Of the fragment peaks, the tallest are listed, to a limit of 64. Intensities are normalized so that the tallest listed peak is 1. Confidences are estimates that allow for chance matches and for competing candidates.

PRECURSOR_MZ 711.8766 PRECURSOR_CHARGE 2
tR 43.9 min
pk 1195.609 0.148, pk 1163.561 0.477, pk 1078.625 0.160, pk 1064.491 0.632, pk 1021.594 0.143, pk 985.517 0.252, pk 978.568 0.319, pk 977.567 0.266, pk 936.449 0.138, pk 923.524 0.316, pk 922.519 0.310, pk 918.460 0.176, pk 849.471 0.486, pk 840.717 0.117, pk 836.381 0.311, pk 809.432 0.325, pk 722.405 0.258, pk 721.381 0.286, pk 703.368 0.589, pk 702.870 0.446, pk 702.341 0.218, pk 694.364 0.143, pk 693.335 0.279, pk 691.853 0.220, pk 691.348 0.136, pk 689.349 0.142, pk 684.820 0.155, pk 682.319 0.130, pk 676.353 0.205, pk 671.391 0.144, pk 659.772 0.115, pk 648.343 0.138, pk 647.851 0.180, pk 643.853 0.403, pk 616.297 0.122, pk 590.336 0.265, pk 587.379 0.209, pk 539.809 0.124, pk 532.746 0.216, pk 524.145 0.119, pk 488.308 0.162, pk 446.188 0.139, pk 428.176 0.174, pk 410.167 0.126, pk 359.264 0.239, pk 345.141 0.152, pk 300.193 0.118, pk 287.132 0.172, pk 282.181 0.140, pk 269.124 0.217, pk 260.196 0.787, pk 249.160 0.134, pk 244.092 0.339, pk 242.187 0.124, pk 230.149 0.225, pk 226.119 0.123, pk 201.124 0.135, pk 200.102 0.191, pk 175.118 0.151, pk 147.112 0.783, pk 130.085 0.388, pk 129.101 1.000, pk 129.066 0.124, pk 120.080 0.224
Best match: AGDTTKFDVEVLK
Confidence in the match: very strong
Mods: none; Formula: C63H103N15O22; Calculated monoisotopic mass: 1421.7402 Da; Precursor error: -1.1 ppm; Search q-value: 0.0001; Protein match: Inverted formin-2 (INF2, Q27J81); Protein positions: 661-673; Protein's organism: Homo sapiens; Observed mass: 1421.739 Da; Order not fixed by the main ion series: F7-D8
Fragment annotation:
pk 1195.609 0.148 ?, pk 1163.561 0.477 b11, pk 1078.625 0.160 y9, pk 1064.491 0.632 b10, pk 1021.594 0.143 ?, pk 985.517 0.252 ?, pk 978.568 0.319 y8 isotope, pk 977.567 0.266 y8, pk 936.449 0.138 ?, pk 923.524 0.316 ?, pk 922.519 0.310 ?, pk 918.460 0.176 ?, pk 849.471 0.486 y7, pk 840.717 0.117 ?, pk 836.381 0.311 b8, pk 809.432 0.325 ?, pk 722.405 0.258 ?, pk 721.381 0.286 ?, pk 703.368 0.589 precursor-NH3++, pk 702.870 0.446 precursor-H2O++, pk 702.341 0.218 ?, pk 694.364 0.143 ?, pk 693.335 0.279 ?, pk 691.853 0.220 ?, pk 691.348 0.136 ?, pk 689.349 0.142 ?, pk 684.820 0.155 ?, pk 682.319 0.130 ?, pk 676.353 0.205 y12++, pk 671.391 0.144 ?, pk 659.772 0.115 ?, pk 648.343 0.138 ?, pk 647.851 0.180 y11++, pk 643.853 0.403 ?, pk 616.297 0.122 ?, pk 590.336 0.265 y10++, pk 587.379 0.209 y5, pk 539.809 0.124 y9++, pk 532.746 0.216 b10++, pk 524.145 0.119 ?, pk 488.308 0.162 y4, pk 446.188 0.139 b5, pk 428.176 0.174 b5-H2O, pk 410.167 0.126 ?, pk 359.264 0.239 y3, pk 345.141 0.152 b4, pk 300.193 0.118 ?, pk 287.132 0.172 ?, pk 282.181 0.140 ?, pk 269.124 0.217 ?, pk 260.196 0.787 y2, pk 249.160 0.134 ?, pk 244.092 0.339 b3, pk 242.187 0.124 y2-H2O, pk 230.149 0.225 int(TK), pk 226.119 0.123 ?, pk 201.124 0.135 ?, pk 200.102 0.191 ?, pk 175.118 0.151 ?, pk 147.112 0.783 y1, pk 130.085 0.388 y1-NH3, pk 129.101 1.000 y1-H2O, pk 129.066 0.124 b2, pk 120.080 0.224 imm F

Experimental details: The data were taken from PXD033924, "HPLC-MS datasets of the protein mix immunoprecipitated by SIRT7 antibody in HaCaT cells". The sample was prepared from Homo sapiens. Conditions of this sample: strain: HaCaT; material: keratinocyte cell lysate; medium: DMEM with 10% fetal bovine serum. Digestion of the proteins employed trypsin. The peptide ions were fragmented by HCD; the mass spectrometer was Orbitrap Fusion.